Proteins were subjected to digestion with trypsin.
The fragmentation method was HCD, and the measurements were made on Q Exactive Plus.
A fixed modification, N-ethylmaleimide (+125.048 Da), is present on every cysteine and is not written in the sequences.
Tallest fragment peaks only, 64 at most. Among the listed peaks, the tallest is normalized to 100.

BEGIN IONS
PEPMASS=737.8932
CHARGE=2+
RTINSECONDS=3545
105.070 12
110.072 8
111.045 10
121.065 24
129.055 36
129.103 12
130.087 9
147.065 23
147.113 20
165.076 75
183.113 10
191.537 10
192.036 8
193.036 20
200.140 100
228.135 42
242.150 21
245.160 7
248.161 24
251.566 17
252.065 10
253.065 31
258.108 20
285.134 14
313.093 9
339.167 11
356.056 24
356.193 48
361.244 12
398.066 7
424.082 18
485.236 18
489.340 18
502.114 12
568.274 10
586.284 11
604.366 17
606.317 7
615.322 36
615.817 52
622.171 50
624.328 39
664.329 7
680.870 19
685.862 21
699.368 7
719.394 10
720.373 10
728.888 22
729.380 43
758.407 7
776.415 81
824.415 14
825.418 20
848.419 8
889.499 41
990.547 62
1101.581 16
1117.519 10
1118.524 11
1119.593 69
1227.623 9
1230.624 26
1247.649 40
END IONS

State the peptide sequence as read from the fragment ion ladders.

Charge 2+ and m/z 737.8932 put the neutral mass of the precursor at 1473.772 Da.

y series, read from the C-terminus, starting from water plus a proton (19.018):
y1 147.113: +128.095 = K
y2 248.161: +101.048 = T
y3 361.244: +113.083 = L/I
y4 489.340: +128.096 = K
y5 604.366: +115.026 = D
y6 719.394: +115.028 = D
y7 776.415: +57.021 = G
y8 889.499: +113.084 = L/I
y9 990.547: +101.048 = T
y10 1119.593: +129.046 = E
y11 1247.649: +128.056 = Q
The whole peptide (MH+) lies 227.13 above the last y ion, matching a gap that fits A + R, or L/I + N, or Q + V (order open)

b series, read from the N-terminus, starting from a proton (1.007):
b2 228.135: +227.128 = a gap that fits A + R, or L/I + N, or Q + V (order open)
b3 356.193: +128.058 = Q
b4 485.236: +129.043 = E
b5 586.284: +101.048 = T
b6 699.368: +113.084 = L/I
b? 1227.623: +528.255 = a gap (residues unknown)
Delta mass, final b ion to full peptide (MH+ minus water): 229.15 = a gap that fits K + T (order open)

Combined: [227.128]QETLGDDKLTK. These steps give only the mass of each gap. Mass does not tell L from I, so L stands for either.

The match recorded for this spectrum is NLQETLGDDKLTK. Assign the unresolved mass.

- NL: calculated 227.127, observed 227.128
Its calculated mass is 1473.767 Da, and the precursor gives 1473.772.

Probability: 0.99
Peaks accounted for:
  147.113 y1
  248.161 y2
  361.244 y3
  489.340 y4
  604.366 y5
  719.394 y6
  776.415 y7
  889.499 y8
  990.547 y9
  1119.593 y10
  1247.649 y11
  624.328 y11 2+
  680.870 y12 2+
  228.135 b2
  356.193 b3
  485.236 b4
  586.284 b5
  699.368 b6
  1227.623 b11
  129.103 y1-H2O
  130.087 y1-NH3
  758.407 y7-H2O
  1101.581 y10-H2O
  1230.624 y11-NH3
  615.322 y11-H2O 2+
  615.817 y11-NH3 2+
  339.167 b3-NH3
  568.274 b5-H2O
  200.140 a2
  728.888 prec-H2O 2+
  729.380 prec-NH3 2+
  242.150 int. LQ
  258.108 int. QE